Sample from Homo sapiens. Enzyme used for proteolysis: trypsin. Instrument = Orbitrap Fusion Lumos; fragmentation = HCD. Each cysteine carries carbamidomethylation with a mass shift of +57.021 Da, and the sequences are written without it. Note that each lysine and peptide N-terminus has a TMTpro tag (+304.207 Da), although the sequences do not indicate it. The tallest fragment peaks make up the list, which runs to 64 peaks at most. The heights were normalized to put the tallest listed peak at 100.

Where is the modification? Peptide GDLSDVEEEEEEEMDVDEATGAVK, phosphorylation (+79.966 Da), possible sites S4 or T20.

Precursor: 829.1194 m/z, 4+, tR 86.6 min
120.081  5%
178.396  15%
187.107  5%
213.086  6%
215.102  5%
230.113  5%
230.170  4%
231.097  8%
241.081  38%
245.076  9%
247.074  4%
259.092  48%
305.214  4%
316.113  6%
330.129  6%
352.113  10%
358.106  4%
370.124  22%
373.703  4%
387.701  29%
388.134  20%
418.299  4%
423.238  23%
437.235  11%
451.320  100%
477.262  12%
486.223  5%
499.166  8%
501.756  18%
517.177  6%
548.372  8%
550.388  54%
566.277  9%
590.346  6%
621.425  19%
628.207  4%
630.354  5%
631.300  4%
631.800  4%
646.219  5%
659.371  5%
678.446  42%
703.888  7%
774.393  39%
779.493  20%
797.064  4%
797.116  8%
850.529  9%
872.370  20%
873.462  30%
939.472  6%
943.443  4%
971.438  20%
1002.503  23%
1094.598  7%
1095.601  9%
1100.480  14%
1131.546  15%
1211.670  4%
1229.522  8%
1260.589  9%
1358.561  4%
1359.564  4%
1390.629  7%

When tested against y5 at 779.493, b5 at 872.370 and b6 at 971.438, the placement at S4 holds and the placement at T20 does not. The modified site is S4, giving GDLS[Phospho]DVEEEEEEEMDVDEATGAVK.

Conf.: 99%
Fragment assignments: 187.107 (internal DV-CO), 215.102 (internal DV), 230.113 (internal ATG), 231.097 (internal EE-CO), 241.081 (internal EE-H2O), 245.076 (internal DE), 247.074 (internal MD), 259.092 (internal EE), 305.214 (intact tag), 316.113 (internal DEA), 330.129 (internal DVD), 370.124 (internal EEE-H2O), 388.134 (internal EEE), 451.320 (y1), 477.262 (b2), 517.177 (internal EEEE), 550.388 (y2), 590.346 (b3), 621.425 (y3), 659.371 (b4-H3PO4), 678.446 (y4), 774.393 (b5-H3PO4), 779.493 (y5), 850.529 (y6), 872.370 (b5), 873.462 (b6-H3PO4), 943.443 (a6), 971.438 (b6), 1002.503 (b7-H3PO4), 1094.598 (y8), 1095.601 (y8 M+1), 1100.480 (b7), 1131.546 (b8-H3PO4), 1229.522 (b8), 1260.589 (b9-H3PO4), 1358.561 (b9), 1359.564 (b9 M+1)